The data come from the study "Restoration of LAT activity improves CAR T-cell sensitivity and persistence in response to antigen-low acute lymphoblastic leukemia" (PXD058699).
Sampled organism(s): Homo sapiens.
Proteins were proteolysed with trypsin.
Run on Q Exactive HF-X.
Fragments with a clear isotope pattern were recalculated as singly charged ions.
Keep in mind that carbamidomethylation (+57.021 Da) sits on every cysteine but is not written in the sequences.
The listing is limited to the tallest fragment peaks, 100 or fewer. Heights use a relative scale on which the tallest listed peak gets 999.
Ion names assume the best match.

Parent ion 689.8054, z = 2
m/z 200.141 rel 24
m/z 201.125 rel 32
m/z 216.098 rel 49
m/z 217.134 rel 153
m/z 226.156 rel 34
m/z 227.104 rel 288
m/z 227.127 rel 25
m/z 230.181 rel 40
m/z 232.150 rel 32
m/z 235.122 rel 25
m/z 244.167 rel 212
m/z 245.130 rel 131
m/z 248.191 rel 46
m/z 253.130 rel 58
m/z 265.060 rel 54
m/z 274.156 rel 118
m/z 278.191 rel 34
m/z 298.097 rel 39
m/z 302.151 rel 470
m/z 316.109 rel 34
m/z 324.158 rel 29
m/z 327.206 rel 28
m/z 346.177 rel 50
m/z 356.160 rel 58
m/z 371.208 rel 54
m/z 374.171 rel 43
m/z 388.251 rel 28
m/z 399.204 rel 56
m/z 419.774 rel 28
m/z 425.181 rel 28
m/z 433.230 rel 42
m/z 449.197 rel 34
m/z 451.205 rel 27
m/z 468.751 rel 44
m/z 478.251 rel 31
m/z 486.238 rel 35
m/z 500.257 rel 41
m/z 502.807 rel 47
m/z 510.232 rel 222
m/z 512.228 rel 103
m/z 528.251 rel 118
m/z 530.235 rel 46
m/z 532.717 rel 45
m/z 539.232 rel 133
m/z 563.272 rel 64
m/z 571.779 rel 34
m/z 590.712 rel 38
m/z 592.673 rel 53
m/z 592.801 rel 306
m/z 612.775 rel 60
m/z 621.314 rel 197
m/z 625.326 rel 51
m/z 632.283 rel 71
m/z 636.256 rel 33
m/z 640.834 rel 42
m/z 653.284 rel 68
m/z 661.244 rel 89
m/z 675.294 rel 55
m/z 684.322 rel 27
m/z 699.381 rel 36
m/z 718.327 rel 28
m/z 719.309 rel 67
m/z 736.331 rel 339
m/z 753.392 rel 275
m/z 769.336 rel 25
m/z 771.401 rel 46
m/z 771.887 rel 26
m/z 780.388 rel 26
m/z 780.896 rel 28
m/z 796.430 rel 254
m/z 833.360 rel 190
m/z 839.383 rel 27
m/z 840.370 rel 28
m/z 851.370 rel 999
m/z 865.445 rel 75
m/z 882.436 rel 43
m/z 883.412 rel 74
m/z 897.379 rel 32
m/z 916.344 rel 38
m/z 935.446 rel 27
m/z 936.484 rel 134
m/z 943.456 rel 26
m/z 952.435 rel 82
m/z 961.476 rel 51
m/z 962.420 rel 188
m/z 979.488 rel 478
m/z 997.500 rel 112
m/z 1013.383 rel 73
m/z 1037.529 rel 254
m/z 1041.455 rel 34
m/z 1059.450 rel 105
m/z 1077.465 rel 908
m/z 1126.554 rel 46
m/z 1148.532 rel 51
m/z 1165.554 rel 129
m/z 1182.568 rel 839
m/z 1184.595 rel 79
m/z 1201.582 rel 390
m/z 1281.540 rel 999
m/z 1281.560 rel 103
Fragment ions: 851.370 y7 | 1077.465 y9 | 979.488 y9-H3PO4 | 302.151 b3 | 753.392 y7-H3PO4 | 510.232 b5-H2O | 244.167 y2 | 833.360 y7-H2O | 274.156 a3 | 528.251 b5 | 1059.450 y9-H2O | 1281.560 y11 | 632.283 y11-H2O(2+) | 612.775 y10(2+) | 356.160 internal FPE-H2O | 399.204 b4 | 371.208 a4 | 1126.554 y10-H3PO4 | 530.235 y9-H2O(2+) | 374.171 internal FPE | 882.436 y8-H3PO4 | 226.156 y2-H2O | 324.158 internal PEP | 425.181 y3 | 327.206 y3-H3PO4
Best candidate: PGFPEPTNNT(ph)PK (confidence 95%)
Precursor error: -0.3 ppm
Intensity explained: 39%
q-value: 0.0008
Organism: Homo sapiens
Measured neutral mass: 1377.596 Da
Order not shown by the fragments: P6-N9, P11-K12